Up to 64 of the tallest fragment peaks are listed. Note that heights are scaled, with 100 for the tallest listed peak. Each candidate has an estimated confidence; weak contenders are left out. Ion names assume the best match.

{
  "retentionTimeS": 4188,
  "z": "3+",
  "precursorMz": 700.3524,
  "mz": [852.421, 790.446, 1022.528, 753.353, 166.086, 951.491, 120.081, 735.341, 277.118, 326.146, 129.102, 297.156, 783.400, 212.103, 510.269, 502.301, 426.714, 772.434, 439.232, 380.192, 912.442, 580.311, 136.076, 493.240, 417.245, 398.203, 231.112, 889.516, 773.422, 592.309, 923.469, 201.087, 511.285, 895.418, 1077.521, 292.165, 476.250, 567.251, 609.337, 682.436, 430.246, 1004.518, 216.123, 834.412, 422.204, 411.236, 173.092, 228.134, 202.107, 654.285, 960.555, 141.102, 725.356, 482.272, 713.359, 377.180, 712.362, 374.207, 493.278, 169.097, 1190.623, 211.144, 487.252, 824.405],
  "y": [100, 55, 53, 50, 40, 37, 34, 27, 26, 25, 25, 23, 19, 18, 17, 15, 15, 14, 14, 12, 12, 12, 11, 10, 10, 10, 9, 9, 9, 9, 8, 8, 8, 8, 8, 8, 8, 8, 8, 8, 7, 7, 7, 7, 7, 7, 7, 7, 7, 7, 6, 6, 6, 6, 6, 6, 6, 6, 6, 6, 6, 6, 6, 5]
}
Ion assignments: y1 +F (166.086); y10 (1077.521); b6 (567.251); b7 +S (654.285); b8 +V (753.353); b8 2+ (377.180); b9 +V (852.421); b9 2+ (426.714); b10 +V (951.491); b10 2+ (476.250); b11 +A (1022.528); b13 +PA (1190.623); y2-H2O (277.118); b8-H2O (735.341); b9-H2O (834.412); b11-H2O (1004.518); a2 (129.102); a8 (725.356); AP-CO internal (141.102); AP internal (169.097); AE-CO internal (173.092); AE internal (201.087); PAQ internal (297.156); PAQT internal (398.203); PAQTL internal (511.285); imm(F) (120.081)
Likeliest peptide: GVHTGDSVVVAPAQTLSNAEF
Confidence: fairly high, 90%
PTMs: none | Precursor mass error: +1.1 ppm | Explained intensity: 57% | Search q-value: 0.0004 | Source protein: Carbamoyl-phosphate synthase [ammonia], mitochondrial (CPS1, P31327) | Location: 657-677 | Organism: Homo sapiens

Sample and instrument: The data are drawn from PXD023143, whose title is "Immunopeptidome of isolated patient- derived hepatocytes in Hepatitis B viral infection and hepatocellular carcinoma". The sample derives from Homo sapiens. Sample conditions: extract: HLA-I bound peptides (immunoprecipitation). The peptides under study were measured in the absence of a protease digestion step. These are HCD spectra acquired on Orbitrap Fusion Lumos.